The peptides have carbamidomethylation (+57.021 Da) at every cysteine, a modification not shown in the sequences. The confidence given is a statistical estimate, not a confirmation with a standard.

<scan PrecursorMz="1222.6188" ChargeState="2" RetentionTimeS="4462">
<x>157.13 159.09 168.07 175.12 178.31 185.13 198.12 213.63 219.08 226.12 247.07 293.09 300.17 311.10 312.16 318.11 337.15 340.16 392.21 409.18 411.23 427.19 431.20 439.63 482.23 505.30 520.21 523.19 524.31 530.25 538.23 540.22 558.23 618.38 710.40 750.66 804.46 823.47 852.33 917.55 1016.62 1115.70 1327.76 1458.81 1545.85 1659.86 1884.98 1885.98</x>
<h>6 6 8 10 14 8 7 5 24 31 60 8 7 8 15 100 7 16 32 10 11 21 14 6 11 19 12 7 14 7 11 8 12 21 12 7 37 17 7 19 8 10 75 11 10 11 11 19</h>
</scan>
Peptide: DISVEP[+15.9949]QNSMPDVVIWLISGTK 85%; alternatively DISVEPQNSM[+15.9949]PDVVIWLISGTK 15%
PTMs: oxidation on P6
Formula: C108H174N26O36S
Calculated monoisotopic mass: 2443.2305 Da
Intensity explained: 37%
Bond coverage: 11 of 21
Peaks accounted for (first sequence):
1327.76 → y12
804.46 → y7
392.21 → y4
618.38 → y6
505.30 → y5
917.55 → y8
312.16 → PDV internal
524.31 → PDVVI internal
1659.86 → y15
411.23 → PDVV internal
1458.81 → y13
1545.85 → y14
1115.70 → y10
1016.62 → y9
159.09 → Imm-W

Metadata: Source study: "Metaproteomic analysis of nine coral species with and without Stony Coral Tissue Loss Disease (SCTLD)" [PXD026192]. The protease here was trypsin. Mass spectrometer used: Orbitrap Fusion Lumos.